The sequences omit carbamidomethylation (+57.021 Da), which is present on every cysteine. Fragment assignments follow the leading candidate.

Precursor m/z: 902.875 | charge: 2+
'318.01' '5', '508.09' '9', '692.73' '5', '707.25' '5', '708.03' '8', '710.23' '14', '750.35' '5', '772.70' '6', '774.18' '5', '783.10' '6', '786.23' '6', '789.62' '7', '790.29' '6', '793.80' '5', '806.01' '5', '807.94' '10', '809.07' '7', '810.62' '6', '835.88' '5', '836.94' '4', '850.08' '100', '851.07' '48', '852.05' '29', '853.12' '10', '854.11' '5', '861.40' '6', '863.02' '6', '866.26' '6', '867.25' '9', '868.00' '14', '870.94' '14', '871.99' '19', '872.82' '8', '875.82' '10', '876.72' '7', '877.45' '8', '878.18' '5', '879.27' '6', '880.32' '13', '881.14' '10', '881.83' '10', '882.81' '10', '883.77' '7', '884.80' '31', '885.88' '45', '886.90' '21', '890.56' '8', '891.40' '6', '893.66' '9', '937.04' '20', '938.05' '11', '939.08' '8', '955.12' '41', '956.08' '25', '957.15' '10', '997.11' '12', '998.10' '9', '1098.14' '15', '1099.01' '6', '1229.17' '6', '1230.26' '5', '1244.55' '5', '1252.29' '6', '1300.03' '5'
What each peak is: y4 508.09, y8 850.08, y9 +M[Oxidation] 997.11, y10 +T 1098.14, y11 +M 1229.17, y13 2+ +DA 708.03, y14 2+ +E 772.70, b6 707.25, b7 +T 807.94, b8 +M[Oxidation] 955.12, b7-H2O 790.29, b8-H2O 937.04, prec-H2O 2+ 893.66, b7 13C 809.07, y8 13C 851.07, b8-H2O 13C 938.05, b8 13C 956.08, y9 13C 998.10, y10 13C 1099.01, y11 13C 1230.26
Top hit: LFEDAMTM[Oxidation]PGGMGEM[Oxidation]R - 65%; LFEDAMTM[Oxidation]PGGM[Oxidation]GEMR - 35%
Measured neutral mass: 1803.735 Da

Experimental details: Enzyme: trypsin. Fragmentation method: CID. Expect fragment mass errors of up to 0.5 m/z.